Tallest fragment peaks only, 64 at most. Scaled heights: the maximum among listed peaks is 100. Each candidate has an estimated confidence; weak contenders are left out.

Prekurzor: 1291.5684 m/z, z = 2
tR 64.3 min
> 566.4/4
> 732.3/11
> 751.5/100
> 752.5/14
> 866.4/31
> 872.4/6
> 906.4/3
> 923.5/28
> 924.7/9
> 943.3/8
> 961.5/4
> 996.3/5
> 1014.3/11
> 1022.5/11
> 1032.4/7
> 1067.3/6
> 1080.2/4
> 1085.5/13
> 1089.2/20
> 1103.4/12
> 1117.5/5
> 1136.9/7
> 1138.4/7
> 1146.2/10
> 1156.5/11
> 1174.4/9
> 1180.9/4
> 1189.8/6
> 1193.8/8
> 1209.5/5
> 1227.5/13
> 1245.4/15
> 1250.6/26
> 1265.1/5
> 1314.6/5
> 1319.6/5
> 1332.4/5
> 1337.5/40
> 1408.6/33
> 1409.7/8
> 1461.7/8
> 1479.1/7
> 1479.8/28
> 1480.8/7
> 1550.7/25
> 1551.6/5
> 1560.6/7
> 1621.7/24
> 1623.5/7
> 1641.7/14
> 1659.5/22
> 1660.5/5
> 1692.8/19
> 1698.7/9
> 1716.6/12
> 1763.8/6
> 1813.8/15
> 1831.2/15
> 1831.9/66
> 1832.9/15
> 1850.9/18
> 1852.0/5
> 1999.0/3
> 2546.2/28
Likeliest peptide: FGSGGPGGDSAAAAAASGGNVGN[+0.9840]GQGGYGGR (90%)
PTMs: deamidation on N23 | Formula: C104H156N36O42 | Calculated mass: 2581.1178 Da | Precursor mass error: +1.7 ppm | Share of listed intensity explained: 88% | Cleavages seen: 19 of 30 | Protein: Major ampullate spidroin 1B variant 1 (MaSp1B1, A0A8X6WIH2) | Protein positions: 628-658 | Taxon: Trichonephila clavipes | Order taken from the database: F1-G2, P6-D9, G19-N20, G24-Q25, G26-R31
Peaks accounted for: y6+ 566.4, b9+ 732.3, y8+ 751.5, y8+ M+1 752.5, y9+ 866.4, b11-H2O+ 872.4, y10-NH3+ 906.4, y10+ 923.5, b12-H2O+ 943.3, b12+ 961.5, b13-H2O+ 1014.3, y11+ 1022.5, b13+ 1032.4, y26-H2O++ 1080.2, b14-H2O+ 1085.5, y26++ 1089.2, b14+ 1103.4, y27++ 1117.5, y28++ 1146.2, b15-H2O+ 1156.5, b15+ 1174.4, y29++ 1189.8, y13+ 1193.8, b16-H2O+ 1227.5, b16+ 1245.4, y14+ 1250.6, b17-H2O+ 1314.6, y15-H2O+ 1319.6, b17+ 1332.4, y15+ 1337.5, y16+ 1408.6, y16+ M+1 1409.7, y17-H2O+ 1461.7, y17+ 1479.8, y17+ M+1 1480.8, y18+ 1550.7, y18+ M+1 1551.6, b20+ 1560.6, y19+ 1621.7, b21-H2O+ 1641.7, b21+ 1659.5, b21+ M+1 1660.5, y20+ 1692.8, b22-H2O+ 1698.7, b22+ 1716.6, y21+ 1763.8, b23-H2O+ 1813.8, b23+ 1831.9, b23+ M+1 1832.9, y22+ 1850.9, y22+ M+1 1852.0, b25-H2O+ 1999.0

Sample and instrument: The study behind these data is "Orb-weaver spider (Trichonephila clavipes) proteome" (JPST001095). Derived from Trichonephila clavipes. Sample details: material: dragline silk. Proteins were cut into peptides with trypsin. Recorded on LTQ Orbitrap. Fragment tolerance: 0.5 m/z.